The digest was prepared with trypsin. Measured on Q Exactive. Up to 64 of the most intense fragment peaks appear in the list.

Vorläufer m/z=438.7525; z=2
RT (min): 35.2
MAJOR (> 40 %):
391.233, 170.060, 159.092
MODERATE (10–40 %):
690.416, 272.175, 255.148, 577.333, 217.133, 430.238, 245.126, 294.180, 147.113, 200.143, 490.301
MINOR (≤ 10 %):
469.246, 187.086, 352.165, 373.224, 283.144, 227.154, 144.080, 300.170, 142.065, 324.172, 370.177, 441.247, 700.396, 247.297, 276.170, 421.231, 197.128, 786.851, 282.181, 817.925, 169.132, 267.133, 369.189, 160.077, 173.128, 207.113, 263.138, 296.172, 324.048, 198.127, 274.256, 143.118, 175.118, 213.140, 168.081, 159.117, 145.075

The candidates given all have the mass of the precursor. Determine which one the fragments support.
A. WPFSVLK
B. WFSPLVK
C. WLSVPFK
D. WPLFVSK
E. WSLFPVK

Candidate C.

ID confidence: 99%
Labelled peaks:
- y1, 147.113
- y2, 294.180
- y3, 391.233
- y4, 490.301
- y5, 577.333
- y6, 690.416
- b2, 300.170
- y2-H2O, 276.170
- y3-H2O, 373.224
- b3-H2O, 369.189
- a2, 272.175
- precursor-NH3^2+, 430.238
- int VP-CO, 169.132
- int VP, 197.128
- int PF-CO, 217.133
- int PF, 245.126
- immonium W, 159.092